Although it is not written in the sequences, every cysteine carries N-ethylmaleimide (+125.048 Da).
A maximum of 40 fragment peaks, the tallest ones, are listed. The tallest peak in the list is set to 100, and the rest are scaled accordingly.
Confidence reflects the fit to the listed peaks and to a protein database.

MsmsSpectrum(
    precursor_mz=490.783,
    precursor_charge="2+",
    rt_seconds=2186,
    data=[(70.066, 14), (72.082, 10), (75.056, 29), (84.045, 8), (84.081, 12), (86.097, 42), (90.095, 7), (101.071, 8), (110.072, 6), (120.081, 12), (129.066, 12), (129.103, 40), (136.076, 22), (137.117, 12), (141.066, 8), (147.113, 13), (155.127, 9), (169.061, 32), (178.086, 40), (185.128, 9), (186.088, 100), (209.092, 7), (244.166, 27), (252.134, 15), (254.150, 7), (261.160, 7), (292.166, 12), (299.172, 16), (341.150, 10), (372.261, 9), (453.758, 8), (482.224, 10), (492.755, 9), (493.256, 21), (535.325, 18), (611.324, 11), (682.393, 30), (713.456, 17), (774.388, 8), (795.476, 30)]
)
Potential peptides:
#1 GQLFYKPK: 0.99
Modifications: none
Molecular formula: C48H73N11O11
Bond coverage: 6 of 7
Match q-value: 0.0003
Precursor neutral mass: 979.551 Da
Order not shown by the fragments: G1-Q2
Ion assignments:
imm P 70.066
imm Q-NH3 84.045
imm K-NH3 84.081
imm L/I 86.097
imm Q 101.071
imm F 120.081
y1-H2O 129.103
imm Y 136.076
y1 147.113
b2-NH3 169.061
b2 186.088
y2 244.166
LF internal 261.160
YK internal 292.166
b3 299.172
y3 372.261
y7-NH3^2 453.758
y4 535.325
y5 682.393
y6 795.476

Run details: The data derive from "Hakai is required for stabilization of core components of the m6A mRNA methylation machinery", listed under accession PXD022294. Sample source (organism): Drosophila melanogaster. Sample details: strain: S2R+; material: cells; silac mix: Hakai knockdown (heavy) vs lacZ control knockdown (light), forward. The proteins had been digested by trypsin. Spectra were acquired by HCD fragmentation; the instrument was Q Exactive Plus.